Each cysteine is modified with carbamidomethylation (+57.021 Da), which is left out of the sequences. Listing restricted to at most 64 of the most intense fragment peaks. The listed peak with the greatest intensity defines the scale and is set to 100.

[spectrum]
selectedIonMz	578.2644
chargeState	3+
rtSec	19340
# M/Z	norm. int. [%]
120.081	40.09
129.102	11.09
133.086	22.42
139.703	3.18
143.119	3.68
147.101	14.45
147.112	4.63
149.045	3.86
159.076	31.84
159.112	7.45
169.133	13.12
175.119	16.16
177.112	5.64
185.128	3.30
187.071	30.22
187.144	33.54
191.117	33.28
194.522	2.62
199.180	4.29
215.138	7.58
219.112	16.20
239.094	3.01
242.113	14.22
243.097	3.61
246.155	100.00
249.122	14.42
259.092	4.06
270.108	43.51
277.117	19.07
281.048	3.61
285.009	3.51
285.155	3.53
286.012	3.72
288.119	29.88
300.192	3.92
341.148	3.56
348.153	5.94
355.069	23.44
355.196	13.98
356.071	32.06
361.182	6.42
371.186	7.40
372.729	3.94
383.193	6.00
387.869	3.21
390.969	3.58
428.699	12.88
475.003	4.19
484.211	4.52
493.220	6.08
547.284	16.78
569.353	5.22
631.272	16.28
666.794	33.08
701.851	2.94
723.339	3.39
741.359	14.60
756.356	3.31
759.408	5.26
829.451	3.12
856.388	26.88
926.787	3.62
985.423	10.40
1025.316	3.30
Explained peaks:
175.119,y1+ +R
246.155,y2+ +A
361.182,y3+ +D
547.284,y5+ +SV
741.359,y7+ +GH
371.186,y7++
856.388,y8+ +N[+0.9840]
428.699,y8++
985.423,y9+ +E
493.220,y9++
631.272,y11++ +FE
666.794,y12++ +A
723.339,y13++ +I
187.071,b2+ +DA
288.119,b3+ +T
484.211,y9-H2O++
270.108,b3-H2O+
383.193,b4-H2O+
159.076,a2+
185.128,internal IA
187.144,internal TI-CO
191.117,internal AF-CO
215.138,internal TI
219.112,internal AF
249.122,internal FE-CO
259.092,internal EE
277.117,internal FE
348.153,internal AFE
120.081,immonium F
Possible sequences:
- DATIAFEEN[+0.9840]GHSVDAR (0.99)
Modified residues: deamidation on N9 | Elemental formula: C72H109N21O29 | Precursor mass error: +0.8 ppm | Explained intensity: 70% | Backbone bonds with an ion: 11 of 15 | From protein: Cytochrome b5 (TRIADDRAFT_9293, B3SCI3) | Location: 49-64 | Stretches of unproven order: D1-A2, F6-E7, G10-H11, S12-V13

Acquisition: The sample was sourced from Trichoplax sp. H2. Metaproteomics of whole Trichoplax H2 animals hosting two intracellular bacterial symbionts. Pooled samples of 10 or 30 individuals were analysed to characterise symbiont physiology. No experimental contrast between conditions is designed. Experimental condition: material: whole animals. Proteins were proteolysed with trypsin. Fragmentation was carried out by HCD, with Q Exactive as the instrument.